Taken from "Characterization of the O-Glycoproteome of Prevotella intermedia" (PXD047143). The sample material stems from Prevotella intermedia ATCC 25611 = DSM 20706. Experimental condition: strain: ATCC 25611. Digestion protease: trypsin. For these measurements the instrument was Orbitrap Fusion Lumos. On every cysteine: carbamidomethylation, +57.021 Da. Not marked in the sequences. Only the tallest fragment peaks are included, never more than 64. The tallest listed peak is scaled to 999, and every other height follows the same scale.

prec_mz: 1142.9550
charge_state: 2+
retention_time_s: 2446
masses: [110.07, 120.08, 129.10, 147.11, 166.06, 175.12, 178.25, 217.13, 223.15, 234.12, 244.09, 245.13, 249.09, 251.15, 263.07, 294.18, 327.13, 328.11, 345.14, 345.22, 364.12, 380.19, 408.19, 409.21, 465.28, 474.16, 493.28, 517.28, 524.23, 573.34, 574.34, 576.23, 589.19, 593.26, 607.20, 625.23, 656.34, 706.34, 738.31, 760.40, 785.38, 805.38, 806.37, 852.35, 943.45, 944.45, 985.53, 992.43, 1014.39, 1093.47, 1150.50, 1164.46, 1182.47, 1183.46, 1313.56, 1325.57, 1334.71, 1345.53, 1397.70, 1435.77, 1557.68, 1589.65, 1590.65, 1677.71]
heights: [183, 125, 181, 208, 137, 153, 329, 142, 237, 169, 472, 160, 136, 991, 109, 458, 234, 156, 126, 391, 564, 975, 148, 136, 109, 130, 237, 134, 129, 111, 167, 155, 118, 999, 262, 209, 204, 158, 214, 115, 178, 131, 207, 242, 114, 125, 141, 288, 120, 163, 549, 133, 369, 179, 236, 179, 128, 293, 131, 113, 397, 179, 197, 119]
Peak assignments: 147.11 [y(1) +K] | 294.18 [y(2) +F] | 409.21 [y(3) +D] | 524.23 [y(4) +D] | 244.09 [b(2) +NE] | 345.14 [b(3) +T] | 607.20 [b(5) +M[+15.9949]D] | 1014.39 [b(8) +PFY] | 129.10 [y(1)-H2O] | 327.13 [b(3)-H2O] | 328.11 [b(3)-NH3] | 474.16 [b(4)-H2O] | 589.19 [b(5)-H2O] | 120.08 [F immonium]
Call: NETM[+15.9949]DPFYGTSNDICDDFK (prob. 90%)
Monoisotopic mass: 2283.8936 Da
Matched intensity: 19%
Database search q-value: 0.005
Looks chimeric with: LHELYETGIVNSANFTSLM[+15.9949]K [z=2] - 251.15 [b(2)] | 380.19 [b(3)] | 493.28 [b(4)] | 656.34 [b(5)] | 785.38 [b(6)] | 943.45 [b(8)] | 1397.70 [y(13)]